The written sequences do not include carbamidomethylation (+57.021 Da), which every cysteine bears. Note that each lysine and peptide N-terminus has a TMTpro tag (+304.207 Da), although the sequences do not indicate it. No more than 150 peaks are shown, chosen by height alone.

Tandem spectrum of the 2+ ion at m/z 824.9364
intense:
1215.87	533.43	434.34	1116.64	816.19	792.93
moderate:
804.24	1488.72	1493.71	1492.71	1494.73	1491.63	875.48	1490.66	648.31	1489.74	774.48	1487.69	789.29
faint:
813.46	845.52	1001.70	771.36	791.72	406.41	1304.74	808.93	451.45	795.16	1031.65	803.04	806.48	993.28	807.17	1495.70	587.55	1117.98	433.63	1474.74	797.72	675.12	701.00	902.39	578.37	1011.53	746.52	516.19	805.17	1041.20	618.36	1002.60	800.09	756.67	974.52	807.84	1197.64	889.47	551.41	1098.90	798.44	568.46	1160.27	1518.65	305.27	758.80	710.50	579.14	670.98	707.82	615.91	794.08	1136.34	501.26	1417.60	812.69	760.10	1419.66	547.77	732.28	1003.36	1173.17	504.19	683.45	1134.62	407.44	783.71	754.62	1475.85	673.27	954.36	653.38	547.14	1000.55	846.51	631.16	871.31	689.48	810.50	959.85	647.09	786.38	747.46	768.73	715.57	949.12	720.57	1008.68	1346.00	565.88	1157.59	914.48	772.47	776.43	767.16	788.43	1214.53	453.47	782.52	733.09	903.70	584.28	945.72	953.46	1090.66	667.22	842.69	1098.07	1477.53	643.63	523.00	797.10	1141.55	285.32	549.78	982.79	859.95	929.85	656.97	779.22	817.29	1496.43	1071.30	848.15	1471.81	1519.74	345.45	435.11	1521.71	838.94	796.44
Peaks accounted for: y5 at 533.43, y6 +D at 648.31, y9 +AGV at 875.48, y10 +V at 974.52, y11 +G at 1031.65, y13 +PS at 1215.87, b1 +E at 434.34, b3 +PS at 618.36, b5 +GV at 774.48, b6 +A at 845.52, b8 +GV at 1001.70, b9 +D at 1116.64, b11 +GM at 1304.74, b13 +LG at 1474.74, y13-H2O at 1197.64, a1 at 406.41, a5 at 746.52, precursor-H2O++ at 816.19, b6 iso1 at 846.51, b8 iso1 at 1002.60, b13 iso1 at 1475.85
Sequence: EPSGVAGVDGMLGR 99%
Chemical formula: C63[13C]7H118N18[15N]2O23S
Calculated mass: 1647.8575 Da
Error: +0.5 ppm
Matched intensity: 53%
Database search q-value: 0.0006
From protein: ATP-dependent RNA helicase DDX54 (DDX54, Q8TDD1)
Position in protein: 469-482
Species: Homo sapiens
Observed mass: 1647.858 Da
Order not fixed by the main ion series: P2-S3, G7-V8, G10-M11, L12-G13

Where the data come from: The analysed material came from Homo sapiens. The sample: material: cultured cells; health: pancreatic ductal adenocarcinoma (KRAS mutant); extract: total peptides (global proteome); multiplexed conditions: SCH772984 1 uM vs vehicle (DMSO), 1 h and 24 h; fraction: 15. Proteins were digested with trypsin. Instrument: Orbitrap Fusion Lumos, CID. Fragment m/z values are accurate only to about 0.5.